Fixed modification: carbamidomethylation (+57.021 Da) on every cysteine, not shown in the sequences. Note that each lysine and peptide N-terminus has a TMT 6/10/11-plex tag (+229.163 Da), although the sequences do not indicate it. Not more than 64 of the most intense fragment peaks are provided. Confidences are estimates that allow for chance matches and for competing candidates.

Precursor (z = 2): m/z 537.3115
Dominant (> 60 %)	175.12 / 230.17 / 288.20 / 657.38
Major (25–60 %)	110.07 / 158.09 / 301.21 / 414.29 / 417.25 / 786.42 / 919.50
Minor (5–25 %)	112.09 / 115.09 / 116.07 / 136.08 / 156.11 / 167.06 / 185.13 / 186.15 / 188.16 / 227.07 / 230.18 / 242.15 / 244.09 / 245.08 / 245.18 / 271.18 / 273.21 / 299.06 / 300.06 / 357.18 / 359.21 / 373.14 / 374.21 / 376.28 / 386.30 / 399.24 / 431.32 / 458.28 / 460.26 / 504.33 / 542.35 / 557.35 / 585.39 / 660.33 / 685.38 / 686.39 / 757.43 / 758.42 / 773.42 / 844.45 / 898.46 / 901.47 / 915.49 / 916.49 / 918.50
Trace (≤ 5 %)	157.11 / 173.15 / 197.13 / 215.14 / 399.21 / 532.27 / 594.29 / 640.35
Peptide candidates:
#1 ALQDELR (moderate)
#2 AIQDEIR (very low)
These differ only by I and L, which have the same mass.
Fragment matches (first sequence):
- immonium R-NH3, 112.09
- y(1)-H2O, 157.11
- y(1)-NH3, 158.09
- y(1), 175.12
- int DE-H2O, 227.07
- cleaved tag, 230.17
- int LQ, 242.15
- int QD, 244.09
- int DE, 245.08
- y(2)-NH3, 271.18
- a(1), 273.21
- y(2), 288.20
- b(1), 301.21
- int LQD, 357.18
- int QDE, 373.14
- a(2), 386.30
- y(3)-H2O, 399.24
- b(2), 414.29
- y(3), 417.25
- y(4), 532.27
- b(3), 542.35
- b(4)-NH3, 640.35
- b(4), 657.38
- y(5), 660.33
- a(5), 758.42
- y(6), 773.42
- b(5), 786.42

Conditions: Species sampled: Homo sapiens. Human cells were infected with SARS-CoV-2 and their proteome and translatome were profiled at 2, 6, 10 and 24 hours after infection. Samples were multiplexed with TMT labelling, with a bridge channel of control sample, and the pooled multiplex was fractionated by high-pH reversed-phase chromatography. Experimental condition: run type: fraction series; material: cells; fraction: 2. The protein sample was treated with trypsin for digestion. The instrument in this experiment was Q Exactive HF; ions were fragmented by HCD.